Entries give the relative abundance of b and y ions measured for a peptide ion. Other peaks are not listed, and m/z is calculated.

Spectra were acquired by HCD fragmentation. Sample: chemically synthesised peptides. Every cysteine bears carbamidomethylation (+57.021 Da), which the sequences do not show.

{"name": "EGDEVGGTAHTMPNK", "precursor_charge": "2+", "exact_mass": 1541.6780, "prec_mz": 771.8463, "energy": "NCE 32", "msms": [[147.113, 5, "y1"], [261.156, 6, "y2"], [302.098, 17, "b3"], [358.208, 56, "y3"], [431.141, 23, "b4"], [478.735, 1, "y9(2+)"], [489.249, 14, "y4"], [507.245, 8, "y10(2+)"], [530.209, 2, "b5"], [556.779, 7, "y11(2+)"], [590.297, 11, "y5"], [621.301, 5, "y12(2+)"], [678.814, 2, "y13(2+)"], [707.325, 4, "y14(2+)"], [727.356, 15, "y6"], [798.393, 9, "y7"], [899.440, 3, "y8"], [953.396, 7, "b10"], [956.462, 16, "y9"], [1013.483, 100, "y10"], [1054.444, 7, "b11"], [1112.552, 20, "y11"], [1185.484, 10, "b12"], [1241.594, 3, "y12"]]}

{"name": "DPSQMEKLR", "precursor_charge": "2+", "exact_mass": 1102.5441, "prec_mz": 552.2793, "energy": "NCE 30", "msms": [[175.119, 6, "y1"], [213.087, 6, "b2"], [288.203, 3, "y2"], [300.119, 4, "b3"], [402.723, 3, "y6(2+)"], [416.298, 5, "y3"], [428.178, 3, "b4"], [446.239, 15, "y7(2+)"], [494.766, 100, "y8(2+)"], [545.341, 9, "y4"], [559.218, 2, "b5"], [676.381, 20, "y5"], [688.261, 1, "b6"], [804.440, 12, "y6"], [891.472, 17, "y7"]]}

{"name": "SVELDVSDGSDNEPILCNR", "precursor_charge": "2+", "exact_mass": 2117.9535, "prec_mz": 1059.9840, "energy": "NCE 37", "msms": [[175.119, 25, "y1"], [187.108, 81, "b2"], [289.162, 17, "y2"], [316.150, 52, "b3"], [429.234, 9, "b4"], [449.193, 42, "y3"], [544.261, 15, "b5"], [562.277, 42, "y4"], [643.330, 2, "b6"], [675.361, 4, "y5"], [772.413, 100, "y6"], [901.456, 10, "y7"], [1015.499, 35, "y8"], [1130.526, 9, "y9"], [1217.558, 8, "y10"], [1274.579, 39, "y11"], [1389.606, 12, "y12"], [1476.638, 34, "y13"], [1557.692, 2, "b15"], [1575.707, 10, "y14"], [1690.734, 6, "y15"]]}

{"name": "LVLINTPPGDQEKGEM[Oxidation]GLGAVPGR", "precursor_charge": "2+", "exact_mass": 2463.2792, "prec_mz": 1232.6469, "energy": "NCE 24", "msms": [[326.244, 25, "b3"], [329.193, 75, "y3"], [654.419, 25, "b6"], [905.941, 100, "y18(2+)"], [1810.875, 50, "y18"]]}

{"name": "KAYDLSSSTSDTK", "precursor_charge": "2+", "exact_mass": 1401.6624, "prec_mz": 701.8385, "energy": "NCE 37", "msms": [[147.113, 37, "y1"], [200.139, 20, "b2"], [248.160, 100, "y2"], [363.203, 30, "b3"], [450.219, 31, "y4"], [463.227, 6, "y9(2+)"], [478.230, 28, "b4"], [551.267, 26, "y5"], [591.314, 15, "b5"], [638.299, 28, "y6"], [678.346, 9, "b6"], [725.331, 39, "y7"], [765.378, 6, "b7"], [812.363, 69, "y8"], [852.410, 6, "b8"], [925.447, 46, "y9"], [953.457, 2, "b9"], [1040.490, 37, "b10"], [1155.516, 15, "b11"], [1203.538, 39, "y11"], [1256.564, 6, "b12"], [1274.575, 28, "y12"]]}

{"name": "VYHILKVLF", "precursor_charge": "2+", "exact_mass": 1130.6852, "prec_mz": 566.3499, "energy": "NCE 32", "msms": [[166.086, 41, "y1"], [263.139, 7, "b2"], [279.170, 55, "y2"], [377.734, 6, "b6(2+)"], [400.198, 80, "b3"], [427.268, 8, "b7(2+)"], [435.284, 100, "y7(2+)"], [483.810, 12, "b8(2+)"], [506.334, 15, "y4"], [513.282, 33, "b4"], [516.816, 23, "y8(2+)"], [619.418, 23, "y5"], [626.366, 25, "b5"], [732.502, 14, "y6"], [754.461, 20, "b6"], [853.529, 24, "b7"], [869.561, 20, "y7"], [966.614, 6, "b8"]]}

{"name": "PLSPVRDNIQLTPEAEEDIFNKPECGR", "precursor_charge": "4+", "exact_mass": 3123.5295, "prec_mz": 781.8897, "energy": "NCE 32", "msms": [[175.119, 9, "y1"], [211.144, 48, "b2"], [232.140, 4, "y2"], [298.176, 29, "b3"], [309.637, 2, "y5(2+)"], [373.684, 4, "y6(2+)"], [392.171, 9, "y3"], [430.706, 4, "y7(2+)"], [440.238, 6, "b8(2+)"], [496.780, 7, "b9(2+)"], [504.240, 9, "y8(2+)"], [560.809, 39, "b10(2+)"], [597.605, 27, "y15(3+)"], [617.351, 9, "b11(2+)"], [618.266, 86, "y5"], [631.288, 5, "y16(3+)"], [667.875, 11, "b12(2+)"], [682.817, 7, "y11(2+)"], [746.361, 17, "y6"], [747.338, 12, "y12(2+)"], [765.425, 7, "b7"], [782.857, 24, "y13(2+)"], [836.431, 3, "b22(3+)"], [847.378, 11, "y14(2+)"], [860.404, 22, "y7"], [879.468, 12, "b8"], [880.963, 4, "b16(2+)"], [895.904, 100, "y15(2+)"], [943.128, 17, "y24(3+)"], [946.428, 25, "y16(2+)"], [972.138, 30, "y25(3+)"], [992.552, 17, "b9"], [1002.970, 10, "y17(2+)"], [1007.473, 30, "y8"], [1009.833, 7, "y26(3+)"], [1067.000, 3, "y18(2+)"], [1120.611, 20, "b10"], [1235.584, 9, "y10"], [1334.743, 11, "b12"], [1364.626, 9, "y11"], [1493.669, 2, "y12"], [1564.706, 3, "y13"], [1790.801, 4, "y15"]]}

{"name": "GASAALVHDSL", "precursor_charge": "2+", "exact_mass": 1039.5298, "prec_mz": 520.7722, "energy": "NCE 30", "msms": [[110.071, 25, "immonium H"], [129.066, 40, "b2"], [132.102, 89, "y1"], [216.098, 32, "b3"], [219.134, 9, "y2"], [287.135, 12, "b4"], [358.172, 12, "b5"], [377.708, 8, "y7(2+)"], [413.227, 5, "y8(2+)"], [456.743, 6, "y9(2+)"], [471.220, 93, "y4"], [570.288, 55, "y5"], [683.372, 55, "y6"], [707.383, 5, "b8"], [754.409, 100, "y7"], [822.410, 4, "b9"], [825.446, 25, "y8"], [909.442, 11, "b10"], [912.479, 30, "y9"]]}

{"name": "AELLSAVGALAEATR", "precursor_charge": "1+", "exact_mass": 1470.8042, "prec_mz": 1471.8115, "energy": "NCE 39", "msms": [[175.119, 82, "y1"], [201.087, 67, "b2"], [276.167, 12, "y2"], [314.171, 100, "b3"], [347.204, 58, "y3"], [427.255, 21, "b4"], [476.246, 16, "y4"], [514.287, 11, "b5"], [547.283, 8, "y5"], [585.324, 16, "b6"], [660.367, 11, "y6"], [684.393, 9, "b7"], [731.405, 10, "y7"], [741.414, 10, "b8"], [788.426, 16, "y8"], [812.451, 9, "b9"], [887.495, 16, "y9"], [958.532, 11, "y10"], [1045.564, 9, "y11"], [1271.732, 28, "y13"]]}

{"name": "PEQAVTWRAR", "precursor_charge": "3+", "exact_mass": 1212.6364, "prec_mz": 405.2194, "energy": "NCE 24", "msms": [[227.103, 14, "b2"], [345.196, 2, "y5(2+)"], [355.161, 4, "b3"], [394.730, 4, "y6(2+)"], [430.248, 18, "y7(2+)"], [494.278, 92, "y8(2+)"], [558.799, 100, "y9(2+)"]]}

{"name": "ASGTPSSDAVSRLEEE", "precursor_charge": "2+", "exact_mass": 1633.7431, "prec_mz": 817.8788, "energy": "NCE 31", "msms": [[148.060, 6, "y1"], [159.076, 23, "b2"], [216.098, 4, "b3"], [277.103, 6, "y2"], [317.146, 40, "b4"], [406.146, 2, "y3"], [414.198, 2, "b5"], [501.230, 2, "b6"], [519.230, 2, "y4"], [615.310, 2, "b13(2+)"], [659.810, 100, "y12(2+)"], [675.331, 6, "y5"], [679.831, 1, "b14(2+)"], [703.289, 1, "b8"], [710.334, 6, "y13(2+)"], [744.352, 3, "b15(2+)"], [762.363, 24, "y6"], [861.431, 13, "y7"], [932.468, 16, "y8"], [1047.495, 11, "y9"], [1116.528, 3, "b12"], [1134.527, 17, "y10"], [1221.559, 18, "y11"], [1229.612, 2, "b13"], [1318.612, 87, "y12"], [1358.655, 4, "b14"], [1476.681, 2, "y14"]]}

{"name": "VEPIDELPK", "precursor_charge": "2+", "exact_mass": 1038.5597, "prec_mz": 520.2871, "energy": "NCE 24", "msms": [[229.118, 29, "b2"], [244.166, 2, "y2"], [406.232, 100, "y7(2+)"], [601.319, 4, "y5"], [714.403, 3, "y6"], [811.456, 58, "y7"]]}

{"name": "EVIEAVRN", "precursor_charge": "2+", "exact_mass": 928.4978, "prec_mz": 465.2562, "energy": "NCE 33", "msms": [[229.118, 13, "b2"], [289.162, 3, "y2"], [388.230, 4, "y3"], [459.267, 6, "y4"], [588.310, 10, "y5"], [701.394, 100, "y6"], [800.462, 4, "y7"]]}